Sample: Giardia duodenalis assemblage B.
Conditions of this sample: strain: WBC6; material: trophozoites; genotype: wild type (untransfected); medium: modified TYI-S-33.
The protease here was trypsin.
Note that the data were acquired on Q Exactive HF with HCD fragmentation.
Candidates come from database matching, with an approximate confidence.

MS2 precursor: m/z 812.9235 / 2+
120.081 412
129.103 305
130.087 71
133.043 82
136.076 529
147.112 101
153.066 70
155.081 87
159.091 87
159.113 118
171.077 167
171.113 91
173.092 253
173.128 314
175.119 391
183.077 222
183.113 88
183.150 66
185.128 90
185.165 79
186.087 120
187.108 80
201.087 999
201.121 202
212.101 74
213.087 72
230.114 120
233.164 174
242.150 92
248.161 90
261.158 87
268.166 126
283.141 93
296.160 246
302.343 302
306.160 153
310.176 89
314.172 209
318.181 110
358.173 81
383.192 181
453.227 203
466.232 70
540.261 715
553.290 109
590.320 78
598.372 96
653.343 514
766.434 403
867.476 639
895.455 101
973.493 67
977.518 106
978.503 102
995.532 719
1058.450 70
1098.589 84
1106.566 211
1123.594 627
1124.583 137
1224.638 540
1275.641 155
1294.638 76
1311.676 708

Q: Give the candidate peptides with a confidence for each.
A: EALSTQQTLLSFMR, probability 99%

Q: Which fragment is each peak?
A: 120.081 immonium F; 173.092 a2; 175.119 y1; 183.077 b2-H2O; 185.128 internal AL; 201.087 b2; 212.101 internal TQ-H2O; 230.114 internal TQ; 296.160 b3-H2O; 306.160 y2; 314.172 b3; 358.173 internal TQQ; 383.192 b4-H2O; 453.227 y3; 540.261 y4; 553.290 y9-H2O++; 653.343 y5; 766.434 y6; 867.476 y7; 977.518 y8-H2O; 978.503 y8-NH3; 995.532 y8; 1106.566 y9-NH3; 1123.594 y9; 1224.638 y10; 1294.638 y11-NH3; 1311.676 y11

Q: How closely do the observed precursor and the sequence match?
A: Since the calculated m/z is 812.9218, the error works out to +2.1 ppm.

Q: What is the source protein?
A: Prefoldin subunit (QR46_1514, A0A132NWL9), residues 11 to 24.

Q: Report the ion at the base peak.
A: It is b2 at m/z 201.087: the first 2 residues (EA), charge 1+.

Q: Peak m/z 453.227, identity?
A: The annotation at m/z 453.227 is y3, which stands for the last 3 residues (FMR), charge 1+.